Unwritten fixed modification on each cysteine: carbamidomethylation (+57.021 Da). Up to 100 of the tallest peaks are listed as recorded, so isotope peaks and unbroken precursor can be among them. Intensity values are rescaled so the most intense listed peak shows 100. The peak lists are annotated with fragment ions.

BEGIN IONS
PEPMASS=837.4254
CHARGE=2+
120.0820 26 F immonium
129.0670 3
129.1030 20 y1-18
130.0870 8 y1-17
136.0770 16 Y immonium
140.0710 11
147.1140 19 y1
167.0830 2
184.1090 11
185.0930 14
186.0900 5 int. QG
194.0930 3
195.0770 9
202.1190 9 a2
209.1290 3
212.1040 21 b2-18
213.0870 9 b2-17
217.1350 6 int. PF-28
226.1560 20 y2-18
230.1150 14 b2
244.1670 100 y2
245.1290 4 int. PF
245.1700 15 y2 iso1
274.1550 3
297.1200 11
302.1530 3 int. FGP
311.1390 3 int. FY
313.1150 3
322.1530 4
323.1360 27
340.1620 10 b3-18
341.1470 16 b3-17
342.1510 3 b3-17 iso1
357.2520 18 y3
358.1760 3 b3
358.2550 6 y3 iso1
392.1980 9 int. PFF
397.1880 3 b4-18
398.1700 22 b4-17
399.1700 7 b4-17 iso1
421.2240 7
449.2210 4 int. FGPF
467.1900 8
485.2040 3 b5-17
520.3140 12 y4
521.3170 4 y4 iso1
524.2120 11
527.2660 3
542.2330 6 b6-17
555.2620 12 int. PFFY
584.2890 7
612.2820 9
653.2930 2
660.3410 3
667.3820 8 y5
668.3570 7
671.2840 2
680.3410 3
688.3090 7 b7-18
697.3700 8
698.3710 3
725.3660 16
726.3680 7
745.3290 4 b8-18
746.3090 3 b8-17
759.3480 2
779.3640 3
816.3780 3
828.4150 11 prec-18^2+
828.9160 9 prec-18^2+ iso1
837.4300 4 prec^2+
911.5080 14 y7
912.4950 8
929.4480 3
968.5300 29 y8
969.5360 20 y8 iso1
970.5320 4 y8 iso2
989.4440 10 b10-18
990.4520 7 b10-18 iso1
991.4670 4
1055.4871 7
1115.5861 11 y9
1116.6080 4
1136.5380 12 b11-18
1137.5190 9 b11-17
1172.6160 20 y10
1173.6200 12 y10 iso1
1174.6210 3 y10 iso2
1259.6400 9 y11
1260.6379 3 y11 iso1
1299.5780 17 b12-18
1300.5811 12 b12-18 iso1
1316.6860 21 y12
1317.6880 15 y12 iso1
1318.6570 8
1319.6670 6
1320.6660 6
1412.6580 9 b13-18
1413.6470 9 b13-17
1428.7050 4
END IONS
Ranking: {"QTQGSGFGPFFYLPK": "high, 99%"}
Elemental formula: C81H112N18O21 | Precursor error: +6.7 ppm | Bonds covered: 12 of 14 | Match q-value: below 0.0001

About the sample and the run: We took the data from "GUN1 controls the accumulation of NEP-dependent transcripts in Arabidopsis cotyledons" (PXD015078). Material from Arabidopsis thaliana was analysed. Sample conditions: strain: Col-0; genotype: wild type; material: seedlings (cotyledons); treatment: lincomycin; time: 6 days after sowing; extract: soluble protein fraction. Proteins were cut into peptides with trypsin. The mass spectrometer was Q Exactive.